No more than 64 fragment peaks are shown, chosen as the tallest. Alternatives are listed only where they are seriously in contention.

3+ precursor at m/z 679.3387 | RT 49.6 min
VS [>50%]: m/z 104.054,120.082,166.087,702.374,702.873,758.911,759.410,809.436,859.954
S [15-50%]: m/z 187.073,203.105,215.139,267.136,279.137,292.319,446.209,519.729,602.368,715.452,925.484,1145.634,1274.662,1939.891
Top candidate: ADMTTIEEGMELLGRLEK (high)
Mods: none; Elemental formula: C85H146N22O31S2; Mass error: -1.1 ppm; Intensity explained: 72%; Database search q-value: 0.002; From protein: NAD(P)-dependent iron-only hydrogenase catalytic subunit (SAMN02745219_02958, A0A1M6KRP4); Observed mass: 2034.994 Da; Residues whose order the peaks leave open: A1-D2, G9-L12, G14-K18
Explained peaks:
- immonium M, 104.054
- b(2), 187.073
- TT internal, 203.105
- TI internal, 215.139
- y(5), 602.368
- y(12)++, 702.374
- y(12)++ 13C, 702.873
- y(6), 715.452
- y(13)++, 758.911
- y(13)++ 13C, 759.410
- y(14)++, 809.436
- y(15)++, 859.954
- y(16)++, 925.484
- y(10), 1145.634
- y(11), 1274.662

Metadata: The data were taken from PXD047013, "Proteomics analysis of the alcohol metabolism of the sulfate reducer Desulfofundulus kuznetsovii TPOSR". The sample is from Desulfofundulus sp. TPOSR. Sample details: strain: TPOSR (DSM 110707); genome: GCF_011393055.1; material: cells; time: mid-exponential phase. Proteolysis was carried out with trypsin. The peptide ions were fragmented by HCD; the mass spectrometer was Orbitrap Exploris 480.